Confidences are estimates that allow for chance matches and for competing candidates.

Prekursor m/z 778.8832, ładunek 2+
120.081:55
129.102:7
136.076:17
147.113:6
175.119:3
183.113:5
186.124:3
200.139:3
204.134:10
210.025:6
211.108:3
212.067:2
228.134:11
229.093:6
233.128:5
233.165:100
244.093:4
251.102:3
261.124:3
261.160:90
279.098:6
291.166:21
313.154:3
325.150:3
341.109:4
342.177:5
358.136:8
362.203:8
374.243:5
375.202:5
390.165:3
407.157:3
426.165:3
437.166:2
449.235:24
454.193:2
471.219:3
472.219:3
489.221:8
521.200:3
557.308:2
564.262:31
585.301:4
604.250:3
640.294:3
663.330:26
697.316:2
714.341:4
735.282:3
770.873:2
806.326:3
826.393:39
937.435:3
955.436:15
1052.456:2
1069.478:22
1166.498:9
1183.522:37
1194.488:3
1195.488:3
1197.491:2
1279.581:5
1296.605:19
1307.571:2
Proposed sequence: LFINNEYVDSASGK - 0.99
PTMs: none
Molecular formula: C69H105N17O24
Monoisotopic mass: 1555.7518 Da
Specificity: one end was not made by the enzyme
Stretches of unproven order: L1-F2
Fragment ions: 147.113 -> y1 +K | 204.134 -> y2 +G | 291.166 -> y3 +S | 362.203 -> y4 +A | 449.235 -> y5 +S | 564.262 -> y6 +D | 663.330 -> y7 +V | 826.393 -> y8 +Y | 955.436 -> y9 +E | 1069.478 -> y10 +N | 1183.522 -> y11 +N | 1296.605 -> y12 +I | 261.160 -> b2 +LF | 374.243 -> b3 +I | 129.102 -> y1-H2O | 186.124 -> y2-H2O | 1052.456 -> y10-NH3 | 1166.498 -> y11-NH3 | 1279.581 -> y12-NH3 | 640.294 -> y12-NH3++ | 585.301 -> b5-NH3 | 714.341 -> b6-NH3 | 233.165 -> a2 | 200.139 -> internal-IN-CO | 228.134 -> internal-IN | 229.093 -> internal-NN | 244.093 -> internal-NE | 342.177 -> internal-INN | 358.136 -> internal-NNE | 375.202 -> internal-FIN | 407.157 -> internal-NEY | 471.219 -> internal-INNE | 521.200 -> internal-NNEY | 120.081 -> imm(F) | 136.076 -> imm(Y)

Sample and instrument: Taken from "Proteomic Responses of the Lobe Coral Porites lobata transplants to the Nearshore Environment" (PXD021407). organism=Porites lobata. Sample details: material: coral fragment; extract: host S9 post-mitochondrial protein fraction, tryptic digest. Cleavage enzyme: trypsin. Which instrument and fragmentation? Q Exactive and HCD.